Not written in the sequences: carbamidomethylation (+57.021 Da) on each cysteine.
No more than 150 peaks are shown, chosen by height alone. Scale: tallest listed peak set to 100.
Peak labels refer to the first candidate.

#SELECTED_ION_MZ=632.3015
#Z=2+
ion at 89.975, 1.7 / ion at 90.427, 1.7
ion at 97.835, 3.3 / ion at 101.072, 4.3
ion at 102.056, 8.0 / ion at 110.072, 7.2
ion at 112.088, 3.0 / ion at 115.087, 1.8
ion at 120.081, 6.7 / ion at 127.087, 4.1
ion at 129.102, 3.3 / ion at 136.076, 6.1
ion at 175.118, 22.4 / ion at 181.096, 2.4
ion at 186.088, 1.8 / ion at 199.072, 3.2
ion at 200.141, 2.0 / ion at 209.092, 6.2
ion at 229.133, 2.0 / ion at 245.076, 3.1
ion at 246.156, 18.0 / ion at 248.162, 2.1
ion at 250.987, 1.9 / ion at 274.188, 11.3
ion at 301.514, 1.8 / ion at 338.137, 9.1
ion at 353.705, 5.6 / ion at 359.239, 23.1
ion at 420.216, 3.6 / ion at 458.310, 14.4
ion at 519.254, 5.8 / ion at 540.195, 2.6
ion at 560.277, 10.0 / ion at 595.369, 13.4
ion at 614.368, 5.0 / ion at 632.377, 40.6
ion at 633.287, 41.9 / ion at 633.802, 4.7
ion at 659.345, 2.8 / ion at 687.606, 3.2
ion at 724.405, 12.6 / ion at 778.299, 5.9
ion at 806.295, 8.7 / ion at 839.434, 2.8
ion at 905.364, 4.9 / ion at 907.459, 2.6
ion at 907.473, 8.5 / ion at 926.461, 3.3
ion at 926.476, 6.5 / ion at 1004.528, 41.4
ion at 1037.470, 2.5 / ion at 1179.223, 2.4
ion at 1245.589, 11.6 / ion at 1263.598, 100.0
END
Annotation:
immonium Q: 101.072
immonium E: 102.056
immonium H: 110.072
immonium R-NH3: 112.088
y1: 175.118
a2: 181.096
b2: 209.092
y2-NH3: 229.133
y2: 246.156
b3: 338.137
y6-H2O++: 353.705
y3: 359.239
y7++: 420.216
y4: 458.310
y9-H2O++: 519.254
b5: 540.195
y5: 595.369
y6: 724.405
a7: 778.299
b7: 806.295
y7: 839.434
b8: 905.364
y8: 926.476
precursor: 1263.598
Best match: [-17.0265]-QPESDEHVIAR
Match confidence: 0.99
Bond coverage: 9 of 10
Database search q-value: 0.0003
Order taken from the database: Q1-P2

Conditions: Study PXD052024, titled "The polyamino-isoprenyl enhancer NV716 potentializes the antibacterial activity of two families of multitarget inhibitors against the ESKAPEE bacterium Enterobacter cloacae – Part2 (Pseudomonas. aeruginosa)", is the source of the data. The sample was prepared from Pseudomonas aeruginosa BWHPSA046. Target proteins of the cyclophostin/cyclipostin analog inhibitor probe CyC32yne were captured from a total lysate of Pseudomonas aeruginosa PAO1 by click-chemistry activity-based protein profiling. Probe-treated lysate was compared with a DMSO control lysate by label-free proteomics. Conditions of this sample: strain: PAO1; material: total cell lysate; extract: streptavidin enrichment of desthiobiotin-clicked proteins. The enzyme used for digestion was trypsin. Tandem mass spectra were obtained on Q Exactive Plus. Fragment peaks have been charge-reduced to 1+ wherever their charge could be determined.